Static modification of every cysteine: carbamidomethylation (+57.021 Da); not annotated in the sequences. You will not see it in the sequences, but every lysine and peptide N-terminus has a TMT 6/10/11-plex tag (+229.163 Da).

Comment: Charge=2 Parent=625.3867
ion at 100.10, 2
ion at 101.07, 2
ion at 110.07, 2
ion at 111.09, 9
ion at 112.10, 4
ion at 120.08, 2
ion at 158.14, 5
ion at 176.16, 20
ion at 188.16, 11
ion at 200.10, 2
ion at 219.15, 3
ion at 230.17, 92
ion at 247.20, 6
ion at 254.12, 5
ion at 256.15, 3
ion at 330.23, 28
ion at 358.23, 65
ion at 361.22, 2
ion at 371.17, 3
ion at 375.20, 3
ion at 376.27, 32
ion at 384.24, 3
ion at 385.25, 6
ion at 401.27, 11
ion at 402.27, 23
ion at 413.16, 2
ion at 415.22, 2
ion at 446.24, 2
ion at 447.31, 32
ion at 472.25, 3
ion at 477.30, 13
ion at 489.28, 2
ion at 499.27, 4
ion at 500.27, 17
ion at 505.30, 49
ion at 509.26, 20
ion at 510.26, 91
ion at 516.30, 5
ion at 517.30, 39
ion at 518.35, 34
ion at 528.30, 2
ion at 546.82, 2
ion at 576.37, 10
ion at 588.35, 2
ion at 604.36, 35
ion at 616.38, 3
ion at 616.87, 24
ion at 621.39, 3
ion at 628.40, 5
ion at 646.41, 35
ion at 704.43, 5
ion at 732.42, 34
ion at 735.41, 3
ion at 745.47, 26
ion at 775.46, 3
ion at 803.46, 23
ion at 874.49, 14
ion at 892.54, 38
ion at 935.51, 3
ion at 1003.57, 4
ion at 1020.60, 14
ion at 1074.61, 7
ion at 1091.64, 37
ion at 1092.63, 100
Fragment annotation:
376.27,y1
447.31,y2
518.35,y3
646.41,y4
745.47,y5
892.54,y6
358.23,b1
505.30,b2
604.36,b3
732.42,b4
803.46,b5
874.49,b6
628.40,y4-H2O
330.23,a1
477.30,a2
576.37,a3
704.43,a4
775.46,a5
616.38,parent-H2O++
616.87,parent-NH3++
200.10,int QA
375.20,int FVQ
446.24,int FVQA
101.07,imm. Q
120.08,imm. F
230.17,whole tag
Match: QFVQAAK
Reliability: confident
Modifications: only the fixed ones
Elemental formula: C52[13C]8H98N12[15N]2O14
Calculated mass: 1248.7596 Da
Precursor mass error: -0.6 ppm
Backbone bonds with an ion: 6 of 6
Protein: Talin (NEMVEDRAFT_v1g159935, A7RL15)
Protein positions: 1540-1546
Species: Nematostella vectensis
Observed mass: 1248.759 Da
Residues the ladder does not order: none

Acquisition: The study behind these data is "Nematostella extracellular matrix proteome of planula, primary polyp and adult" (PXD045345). The sample under study is from Nematostella vectensis. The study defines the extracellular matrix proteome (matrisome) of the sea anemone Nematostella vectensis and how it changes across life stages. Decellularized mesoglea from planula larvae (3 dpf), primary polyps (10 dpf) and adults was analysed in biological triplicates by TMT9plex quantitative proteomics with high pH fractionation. Experimental condition: material: decellularized mesoglea (extracellular matrix). The protein sample was treated with trypsin for digestion. Which instrument? Q Exactive.